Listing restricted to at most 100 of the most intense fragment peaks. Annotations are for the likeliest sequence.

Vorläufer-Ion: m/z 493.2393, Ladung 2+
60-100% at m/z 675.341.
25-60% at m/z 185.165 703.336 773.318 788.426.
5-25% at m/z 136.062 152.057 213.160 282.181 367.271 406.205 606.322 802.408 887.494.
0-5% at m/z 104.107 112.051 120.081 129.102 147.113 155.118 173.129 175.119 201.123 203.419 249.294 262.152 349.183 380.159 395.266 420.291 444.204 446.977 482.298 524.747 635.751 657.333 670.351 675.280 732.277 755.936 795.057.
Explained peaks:
  175.12 y1
  262.15 y2
  349.18 y3
  406.21 y4
  606.32 y6
  773.32 y7
  213.16 b2
  380.16 b3
  675.34 y7-H3PO4
  788.43 y8-H3PO4
  282.18 b3-H3PO4
  395.27 b4-H3PO4
  482.30 b5-H3PO4
  185.17 a2
  173.13 LS-CO internal
  201.12 LS internal
Potential peptides:
* VLS[Phospho]LSGSSR [99%]
Modifications: phosphorylation on S3
Mass error: -0.1 ppm
Share of listed intensity explained: 71%
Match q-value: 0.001

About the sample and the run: Derived from Exaiptasia diaphana. Sample conditions: material: whole anemones; extract: TiO2 phosphopeptide enrichment after high pH fractionation. Enzymatic digestion was performed using trypsin. These are deconvoluted peaks, so an ion of higher charge, the precursor included, can appear at its 1+ m/z.